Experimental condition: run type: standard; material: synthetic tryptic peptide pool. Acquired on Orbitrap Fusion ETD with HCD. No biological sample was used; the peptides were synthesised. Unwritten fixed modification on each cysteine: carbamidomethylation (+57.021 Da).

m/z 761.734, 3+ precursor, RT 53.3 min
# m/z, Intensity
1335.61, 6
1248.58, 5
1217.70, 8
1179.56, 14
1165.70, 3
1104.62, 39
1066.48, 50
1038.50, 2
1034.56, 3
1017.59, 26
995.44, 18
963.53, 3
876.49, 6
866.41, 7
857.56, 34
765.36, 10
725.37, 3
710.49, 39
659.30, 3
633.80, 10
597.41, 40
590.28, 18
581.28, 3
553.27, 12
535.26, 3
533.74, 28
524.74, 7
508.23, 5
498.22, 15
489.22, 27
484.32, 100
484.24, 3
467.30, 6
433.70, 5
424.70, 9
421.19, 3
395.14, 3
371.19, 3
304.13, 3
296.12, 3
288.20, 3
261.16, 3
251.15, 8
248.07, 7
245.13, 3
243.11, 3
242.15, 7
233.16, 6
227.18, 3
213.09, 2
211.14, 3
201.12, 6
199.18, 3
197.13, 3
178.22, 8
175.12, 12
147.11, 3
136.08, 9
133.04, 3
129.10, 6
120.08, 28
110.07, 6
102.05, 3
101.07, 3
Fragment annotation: y1 = 175.12; y2 = 288.20; y4 = 484.32; y5 = 597.41; y6 = 710.49; y7 = 857.56; y8 = 1017.59; y9 = 1104.62; y10 = 1217.70; b2 = 251.15; b5 = 553.27; b7 = 765.36; b8 = 866.41; b8^2 = 433.70; b9 = 995.44; b9^2 = 498.22; b10 = 1066.48; b10^2 = 533.74; b11 = 1179.56; b11^2 = 590.28; b12^2 = 633.80; y4-NH3 = 467.30; b5-H2O = 535.26; b8-H2O^2 = 424.70; b9-H2O^2 = 489.22; b10-H2O^2 = 524.74; b11-H2O^2 = 581.28; b12-H2O = 1248.58; PV internal = 197.13; LI-CO internal = 199.18; LS internal = 201.12; IP internal = 211.14; PD internal = 213.09; LI internal = 227.18; FL-CO internal = 233.16; SC internal = 248.07; FL internal = 261.16; SCF internal = 395.14; CFL internal = 421.19; LSCF internal = 508.23; Q immonium = 101.07; E immonium = 102.05; H immonium = 110.07; F immonium = 120.08; C(cam) immonium = 133.04
Interpretation: HLSQSPDTEALSCFLIPVLR (confidence 99%)
PTMs: only the fixed ones
Theoretical neutral mass: 2282.1729 Da
Explained intensity: 89%
Backbone bonds with an ion: 14 of 19
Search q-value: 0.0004
Order not fixed by the main ion series: H1-L2, S3-S5, P6-D7, P17-V18